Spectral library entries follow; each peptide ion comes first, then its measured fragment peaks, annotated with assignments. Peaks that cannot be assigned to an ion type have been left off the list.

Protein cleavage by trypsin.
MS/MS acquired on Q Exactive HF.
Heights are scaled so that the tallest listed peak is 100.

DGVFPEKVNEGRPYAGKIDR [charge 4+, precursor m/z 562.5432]
'919.496','27' = y8
'915.487','19' = y16++ isotope
'914.988','15' = y16++
'866.460','63' = y15++
'857.944','13' = y15-NH3++
'857.456','9' = y15-H2O++
'801.937','72' = y14++
'793.425','9' = y14-NH3++
'737.888','74' = y13++
'697.351','4' = internal-PEKVNE
'688.355','62' = y12++
'679.845','16' = y12-NH3++
'659.347','36' = y17+++
'653.345','8' = b18+++
'631.336','11' = y11++
'610.326','100' = y16+++
'588.345','6' = y5
'577.976','10' = y15+++
'566.813','40' = y10++
'535.295','19' = y14+++ isotope
'534.963','17' = y14+++
'502.266','3' = internal-FPEK
'457.213','2' = internal-NEGR
'454.267','11' = internal-PEKV
'403.229','13' = y3
'374.172','4' = internal-FPE
'355.197','16' = internal-PEK
'290.144','3' = y2
'272.123','69' = b3
'244.129','39' = a3
'227.102','37' = internal-PE
'199.107','31' = internal-PE-CO
'175.119','60' = y1
'173.055','29' = b2
Confidence in the match: 0.99

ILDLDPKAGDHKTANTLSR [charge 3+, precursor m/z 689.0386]
'1270.647','18' = y12
'1027.550','28' = y9
'920.469','27' = y17++ isotope
'919.962','15' = y17++
'890.505','13' = y8
'762.407','60' = y7
'748.898','100' = y14++ isotope
'748.399','94' = y14++
'739.892','29' = y14-NH3++
'739.396','7' = y14-H2O++
'661.362','20' = y6
'635.827','7' = y12++
'606.298','6' = internal-PKAGDH
'514.287','16' = y9++
'469.240','23' = internal-PKAGD
'457.230','16' = internal-LDLD
'344.144','15' = internal-DLD
'342.202','27' = b3
'229.118','7' = internal-LD
'227.175','20' = b2
'226.155','18' = internal-PK
'216.098','25' = internal-NT
'201.123','6' = internal-LS
'199.180','63' = a2
'175.118','5' = y1
Confidence in the match: 0.99